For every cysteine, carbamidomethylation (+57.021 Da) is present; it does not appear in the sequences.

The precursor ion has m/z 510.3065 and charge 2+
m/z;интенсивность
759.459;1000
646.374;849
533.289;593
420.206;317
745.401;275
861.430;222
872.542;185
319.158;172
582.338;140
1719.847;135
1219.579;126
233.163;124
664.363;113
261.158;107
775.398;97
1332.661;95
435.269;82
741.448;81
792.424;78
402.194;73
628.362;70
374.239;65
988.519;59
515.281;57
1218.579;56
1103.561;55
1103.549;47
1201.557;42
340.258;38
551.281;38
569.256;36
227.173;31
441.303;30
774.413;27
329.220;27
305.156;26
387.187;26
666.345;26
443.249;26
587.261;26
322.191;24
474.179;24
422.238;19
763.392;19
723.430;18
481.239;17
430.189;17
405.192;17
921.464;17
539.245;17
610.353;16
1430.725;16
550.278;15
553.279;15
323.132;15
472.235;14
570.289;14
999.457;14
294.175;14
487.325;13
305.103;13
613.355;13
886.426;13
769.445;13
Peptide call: FLILLTDGK
ID confidence: 0.99
Formula: C49H82N10O13
Monoisotopic mass: 1018.6063 Da
Precursor error: -7.7 ppm
Matched intensity: 64%
Bond coverage: 6 of 8
Protein match: Collagen alpha-5(VI) chain (Col6a5, A6H584)
Location: 763-771
Organism: Mus musculus
Measured neutral mass: 1018.598 Da
Residues whose order the peaks leave open: D7-K9
Interpreted peaks: 319.158 y3 +DGK, 420.206 y4 +T, 533.289 y5 +L, 646.374 y6 +L, 759.459 y7 +I, 872.542 y8 +L, 261.158 b2 +FL, 374.239 b3 +I, 487.325 b4 +L, 402.194 y4-H2O, 515.281 y5-H2O, 628.362 y6-H2O, 741.448 y7-H2O, 233.163 a2, 227.173 internal-LI, 340.258 internal-LIL, 387.187 internal-LTDG, 441.303 internal-ILLT, 443.249 internal-LLTD

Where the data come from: The sample was taken from Mus musculus. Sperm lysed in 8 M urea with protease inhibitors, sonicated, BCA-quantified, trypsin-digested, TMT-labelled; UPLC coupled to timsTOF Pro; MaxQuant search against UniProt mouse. Recorded for this sample: material: sperm from caudal epididymis; time: 8 weeks old; multiplexed genotypes: Tmem232 knockout and wild type. Peptides were generated by digestion with trypsin. The instrument in this experiment was timsTOF Pro. Processing: isotope clusters collapsed and converted to charge 1; other peaks left as measured.